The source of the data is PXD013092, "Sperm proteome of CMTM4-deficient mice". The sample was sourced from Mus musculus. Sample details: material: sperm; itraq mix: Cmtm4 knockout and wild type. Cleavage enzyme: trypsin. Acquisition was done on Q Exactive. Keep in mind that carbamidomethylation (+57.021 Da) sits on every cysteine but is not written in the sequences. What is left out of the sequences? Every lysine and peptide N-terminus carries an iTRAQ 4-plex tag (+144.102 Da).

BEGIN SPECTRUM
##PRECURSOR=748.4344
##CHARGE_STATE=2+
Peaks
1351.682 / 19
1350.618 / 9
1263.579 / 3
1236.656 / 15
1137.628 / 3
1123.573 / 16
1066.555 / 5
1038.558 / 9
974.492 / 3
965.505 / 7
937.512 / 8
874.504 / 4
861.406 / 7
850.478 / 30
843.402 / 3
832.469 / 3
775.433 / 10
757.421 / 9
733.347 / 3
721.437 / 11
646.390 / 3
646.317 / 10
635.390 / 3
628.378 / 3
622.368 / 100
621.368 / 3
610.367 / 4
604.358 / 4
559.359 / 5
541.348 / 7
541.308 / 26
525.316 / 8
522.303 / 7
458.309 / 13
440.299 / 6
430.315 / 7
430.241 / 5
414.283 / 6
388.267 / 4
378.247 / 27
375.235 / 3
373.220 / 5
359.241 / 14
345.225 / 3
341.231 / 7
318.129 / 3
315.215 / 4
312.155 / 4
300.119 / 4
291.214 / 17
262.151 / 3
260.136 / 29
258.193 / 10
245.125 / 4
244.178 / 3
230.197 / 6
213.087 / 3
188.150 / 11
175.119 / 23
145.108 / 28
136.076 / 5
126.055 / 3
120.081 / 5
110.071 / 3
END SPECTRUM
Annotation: 291.21 y1; 378.25 y2; 525.32 y3; 622.37 y4; 721.44 y5; 850.48 y6; 937.51 y7; 1038.56 y8; 1137.63 y9; 258.19 b1; 359.24 b2; 458.31 b3; 559.36 b4; 646.39 b5; 775.43 b6; 874.50 b7; 604.36 y4-H2O; 832.47 y6-H2O; 341.23 b2-H2O; 440.30 b3-H2O; 541.35 b4-H2O; 628.38 b5-H2O; 757.42 b6-H2O; 230.20 a1; 430.32 a3; 300.12 int TSE-H2O; 318.13 int TSE; 120.08 F immonium; 145.11 whole tag
Peptide: ITVTSEVPFSK [very high]
Monoisotopic mass: 1494.8537 Da
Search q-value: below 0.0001
From protein: Large ribosomal subunit protein eL22 (Rpl22, P67984)
Position in protein: 70-80
Protein's organism: Mus musculus
Observed mass: 1494.854 Da
Order taken from the database: none